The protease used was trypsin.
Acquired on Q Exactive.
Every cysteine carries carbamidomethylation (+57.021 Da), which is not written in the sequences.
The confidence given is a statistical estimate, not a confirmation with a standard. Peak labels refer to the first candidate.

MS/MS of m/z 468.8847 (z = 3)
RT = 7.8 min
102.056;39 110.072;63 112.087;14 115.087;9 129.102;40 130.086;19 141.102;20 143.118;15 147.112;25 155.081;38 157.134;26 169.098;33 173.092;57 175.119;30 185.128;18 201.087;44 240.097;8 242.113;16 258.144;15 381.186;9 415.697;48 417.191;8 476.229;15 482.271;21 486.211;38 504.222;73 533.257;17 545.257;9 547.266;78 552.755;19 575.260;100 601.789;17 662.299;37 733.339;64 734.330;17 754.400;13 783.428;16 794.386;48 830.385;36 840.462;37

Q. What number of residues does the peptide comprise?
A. Its length is 12 residues.

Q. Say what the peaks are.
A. y1 +K (147.112) | y4 +EQE (533.257) | y5 +E (662.299) | y6 +A (733.339) | y7 +P (830.385) | y7^2 (415.697) | b3 +RME (417.191) | b4 +S (504.222) | b5 +A (575.260) | y1-H2O (129.102) | y1-NH3 (130.086) | y2-H2O (258.144) | b4-H2O (486.211) | a4 (476.229) | a5 (547.266) | Imm-E (102.056) | Imm-R-NH3 (112.087)

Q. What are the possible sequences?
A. RMESAPAEEQEK
Conf.: confident, 99%

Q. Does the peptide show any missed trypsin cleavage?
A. 1 skipped, after R1.

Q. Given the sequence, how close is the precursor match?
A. That is an error of -2.0 ppm, since the calculated m/z is 468.8856.

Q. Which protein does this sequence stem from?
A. ABC transporter, ATP-binding protein (MXAN_2407, Q1D9P6), residues 107 to 118.

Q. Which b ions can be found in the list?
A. b3, b4 and b5.